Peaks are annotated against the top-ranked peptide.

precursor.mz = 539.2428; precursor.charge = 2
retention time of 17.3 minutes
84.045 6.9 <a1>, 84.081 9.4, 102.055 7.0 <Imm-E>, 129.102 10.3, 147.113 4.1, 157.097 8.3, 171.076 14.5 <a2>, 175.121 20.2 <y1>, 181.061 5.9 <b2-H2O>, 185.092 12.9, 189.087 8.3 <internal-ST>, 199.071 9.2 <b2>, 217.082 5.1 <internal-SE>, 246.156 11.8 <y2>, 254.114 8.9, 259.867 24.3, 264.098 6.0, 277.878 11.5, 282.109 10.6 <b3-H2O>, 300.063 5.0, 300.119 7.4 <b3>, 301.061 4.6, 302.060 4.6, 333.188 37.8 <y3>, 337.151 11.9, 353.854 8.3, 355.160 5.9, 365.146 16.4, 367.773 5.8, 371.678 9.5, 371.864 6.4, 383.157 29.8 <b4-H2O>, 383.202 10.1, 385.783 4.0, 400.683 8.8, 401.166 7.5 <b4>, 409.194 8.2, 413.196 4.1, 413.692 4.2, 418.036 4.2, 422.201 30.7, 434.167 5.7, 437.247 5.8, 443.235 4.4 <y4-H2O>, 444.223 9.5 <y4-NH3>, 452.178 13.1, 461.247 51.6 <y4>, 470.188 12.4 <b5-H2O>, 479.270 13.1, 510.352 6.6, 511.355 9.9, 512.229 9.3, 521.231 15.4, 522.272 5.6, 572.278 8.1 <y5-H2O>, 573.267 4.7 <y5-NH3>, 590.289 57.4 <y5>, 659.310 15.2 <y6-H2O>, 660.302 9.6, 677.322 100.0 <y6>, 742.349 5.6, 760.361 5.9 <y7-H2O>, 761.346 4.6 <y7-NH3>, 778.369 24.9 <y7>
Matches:
1. (-18.01)-ESTTSEQSAR (0.75)
Neutral mass: 1076.471 Da

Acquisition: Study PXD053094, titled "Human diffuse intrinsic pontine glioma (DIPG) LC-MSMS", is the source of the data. The sample material stems from Homo sapiens. Peptides were generated by digestion with trypsin. Acquired on Q Exactive HF with HCD.